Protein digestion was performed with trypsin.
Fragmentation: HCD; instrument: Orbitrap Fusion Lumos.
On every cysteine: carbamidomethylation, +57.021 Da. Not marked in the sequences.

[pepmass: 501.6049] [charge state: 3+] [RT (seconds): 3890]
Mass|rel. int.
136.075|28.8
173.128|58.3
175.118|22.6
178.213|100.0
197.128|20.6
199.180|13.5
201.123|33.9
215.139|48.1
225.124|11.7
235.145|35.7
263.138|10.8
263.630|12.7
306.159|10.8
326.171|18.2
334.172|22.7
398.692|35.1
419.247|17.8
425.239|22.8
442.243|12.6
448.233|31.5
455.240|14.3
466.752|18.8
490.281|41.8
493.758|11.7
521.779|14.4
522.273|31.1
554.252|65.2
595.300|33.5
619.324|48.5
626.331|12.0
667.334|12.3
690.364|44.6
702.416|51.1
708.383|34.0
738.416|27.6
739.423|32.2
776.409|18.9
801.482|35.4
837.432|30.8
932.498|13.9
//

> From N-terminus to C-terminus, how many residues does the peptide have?
12 residues.

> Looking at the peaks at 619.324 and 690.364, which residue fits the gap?
The separation is 71.040, consistent with alanine (A) at residue mass 71.037.

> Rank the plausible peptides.
1. ELTVQK(gg)AEALMR - 0.99

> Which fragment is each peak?
619.32 y5, 215.14 a2, 690.36 y6, 490.28 y4, 522.27 y8-NH3^2, 425.24 b4-H2O, 175.12 y1, 466.75 y7^2, 326.17 b3-H2O, 419.25 y3, 521.78 y8-H2O^2, 932.50 y7, 442.24 QK(gg)A internal, 225.12 b2-H2O, 306.16 y2
Another precursor seems to contribute: MREHLELFWSR (3+), giving 448.23 y3, 554.25 b4, 595.30 y4, 667.33 b5, 708.38 y5